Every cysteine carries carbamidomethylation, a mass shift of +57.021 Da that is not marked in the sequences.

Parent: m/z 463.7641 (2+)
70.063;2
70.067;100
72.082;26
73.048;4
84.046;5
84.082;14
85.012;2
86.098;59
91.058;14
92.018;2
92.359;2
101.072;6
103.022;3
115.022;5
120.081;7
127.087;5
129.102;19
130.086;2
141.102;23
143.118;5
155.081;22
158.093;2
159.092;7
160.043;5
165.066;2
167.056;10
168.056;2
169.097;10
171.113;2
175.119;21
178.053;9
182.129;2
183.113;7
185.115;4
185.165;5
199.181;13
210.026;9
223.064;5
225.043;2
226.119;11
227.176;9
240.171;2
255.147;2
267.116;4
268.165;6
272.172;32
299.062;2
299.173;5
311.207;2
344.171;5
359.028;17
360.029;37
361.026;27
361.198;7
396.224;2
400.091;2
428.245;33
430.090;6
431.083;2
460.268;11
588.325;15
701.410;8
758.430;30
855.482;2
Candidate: APGLQVWR
Conf.: 99%
Mods: none | Monoisotopic mass: 925.5134 Da | Precursor error: +0.3 ppm | Cleavages seen: 7 of 7 | Source protein: Gelsolin (LOC106584171, A0A1S3PAL0) | Species: Salmo salar | Measured neutral mass: 925.514 Da
Marked peaks:
70.063;2 "?"
70.067;100 "imm. P"
72.082;26 "imm. V"
73.048;4 "?"
84.046;5 "imm. Q-NH3"
84.082;14 "?"
85.012;2 "?"
86.098;59 "imm. L/I"
91.058;14 "?"
92.018;2 "?"
92.359;2 "?"
101.072;6 "imm. Q"
103.022;3 "?"
115.022;5 "?"
120.081;7 "?"
127.087;5 "int(PG-CO)"
129.102;19 "?"
130.086;2 "?"
141.102;23 "a2"
143.118;5 "int(GL-CO)"
155.081;22 "int(PG)"
158.093;2 "y1-NH3"
159.092;7 "imm. W"
160.043;5 "?"
165.066;2 "?"
167.056;10 "?"
168.056;2 "?"
169.097;10 "b2"
171.113;2 "int(GL)"
175.119;21 "y1"
178.053;9 "?"
182.129;2 "?"
183.113;7 "?"
185.115;4 "?"
185.165;5 "?"
199.181;13 "?"
210.026;9 "?"
223.064;5 "?"
225.043;2 "?"
226.119;11 "b3"
227.176;9 "?"
240.171;2 "?"
255.147;2 "?"
267.116;4 "?"
268.165;6 "int(PGL)"
272.172;32 "?"
299.062;2 "?"
299.173;5 "int(GLQ)"
311.207;2 "?"
344.171;5 "y2-NH3"
359.028;17 "?"
360.029;37 "?"
361.026;27 "?"
361.198;7 "y2"
396.224;2 "int(PGLQ)"
400.091;2 "?"
428.245;33 "y7++"
430.090;6 "?"
431.083;2 "?"
460.268;11 "y3"
588.325;15 "y4"
701.410;8 "y5"
758.430;30 "y6"
855.482;2 "y7"

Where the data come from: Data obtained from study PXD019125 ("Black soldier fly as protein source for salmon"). Taxon: Salmo salar. The study tested how diets with graded levels of black soldier fly larvae meal or paste, replacing part of the protein of a fishmeal and plant protein control diet, affect gut health, immune response and the skin mucus proteome of pre-smolt Atlantic salmon. Seven diets (two controls, three larvae meal levels, two larvae paste levels) were fed to triplicate tanks for seven weeks, and skin mucus from three fish per diet was analysed by label-free proteomics. Digestion enzyme: trypsin. How were the spectra acquired? On Q Exactive, using HCD.